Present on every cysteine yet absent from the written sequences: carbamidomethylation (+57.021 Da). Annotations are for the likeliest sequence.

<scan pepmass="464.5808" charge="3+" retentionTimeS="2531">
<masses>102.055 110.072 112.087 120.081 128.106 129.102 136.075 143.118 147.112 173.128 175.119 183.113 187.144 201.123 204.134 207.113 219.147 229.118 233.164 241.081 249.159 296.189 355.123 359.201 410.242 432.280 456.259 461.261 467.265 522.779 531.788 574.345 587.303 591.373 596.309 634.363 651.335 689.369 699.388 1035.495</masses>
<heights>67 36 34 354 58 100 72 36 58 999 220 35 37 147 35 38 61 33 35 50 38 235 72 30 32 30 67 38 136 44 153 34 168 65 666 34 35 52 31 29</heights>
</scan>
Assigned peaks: 102.06 immonium E, 112.09 immonium R-17, 120.08 immonium F, 173.13 a2, 175.12 y1, 183.11 b2-18, 201.12 b2, 229.12 internal-LD, 296.19 y4^2, 410.24 y6^2, 461.26 y3-17, 467.27 y7^2, 522.78 y8-18^2, 531.79 y8^2, 574.35 y4-17, 587.30 y9-18^2, 591.37 y4, 596.31 y9^2, 689.37 y5-17
Rank 1: SIEENLDLFRR
Estimated probability: 99%
Calculated monoisotopic mass: 1390.7205 Da; Intensity explained: 78%; Protein match: glutamine--tRNA ligase (TGGT1_217460, S7V1H6); Order taken from the database: S1-I2, L6-D7, L8-R10

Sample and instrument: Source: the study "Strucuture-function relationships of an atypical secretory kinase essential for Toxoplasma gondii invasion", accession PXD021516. Sample source (organism): Toxoplasma gondii GT1. Peptides were generated by digestion with trypsin. Spectrometer: Q Exactive Plus.